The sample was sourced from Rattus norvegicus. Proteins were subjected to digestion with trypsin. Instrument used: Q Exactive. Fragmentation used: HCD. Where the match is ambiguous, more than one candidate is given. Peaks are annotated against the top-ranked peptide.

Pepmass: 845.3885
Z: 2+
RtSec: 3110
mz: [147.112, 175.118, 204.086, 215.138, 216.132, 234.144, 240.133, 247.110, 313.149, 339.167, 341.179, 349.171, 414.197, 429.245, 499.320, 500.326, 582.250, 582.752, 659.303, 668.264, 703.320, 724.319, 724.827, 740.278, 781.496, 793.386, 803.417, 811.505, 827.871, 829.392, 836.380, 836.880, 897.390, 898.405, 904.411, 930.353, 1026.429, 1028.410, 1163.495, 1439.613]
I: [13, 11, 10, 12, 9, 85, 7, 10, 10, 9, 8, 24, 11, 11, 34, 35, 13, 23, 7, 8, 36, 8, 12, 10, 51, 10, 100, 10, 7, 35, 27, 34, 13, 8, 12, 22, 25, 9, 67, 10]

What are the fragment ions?
* 147.112 = y1
* 215.138 = a2
* 216.132 = y2-H2O
* 234.144 = y2
* 339.167 = b3-H2O
* 349.171 = y3
* 414.197 = b4
* 582.250 = y10++
* 724.319 = y13++
* 724.827 = y13++ M+1
* 793.386 = b7
* 836.380 = prec-H2O++
* 836.880 = prec-NH3++
* 897.390 = y8
* 904.411 = b8-H2O
* 1026.429 = y9
* 1163.495 = y10
* 1439.613 = b13-NH3

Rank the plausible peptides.
#1 EINGIHEESNAFDSK, 0.99

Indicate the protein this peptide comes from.
LIM domain 7 (Lmo7, A0ABK0LP56), residues 1196 to 1210; it is shared, with other genes numbering 2.

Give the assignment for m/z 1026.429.
The peak at m/z 1026.429 belongs to y9, i.e. the last 9 residues (EESNAFDSK), charge 1+.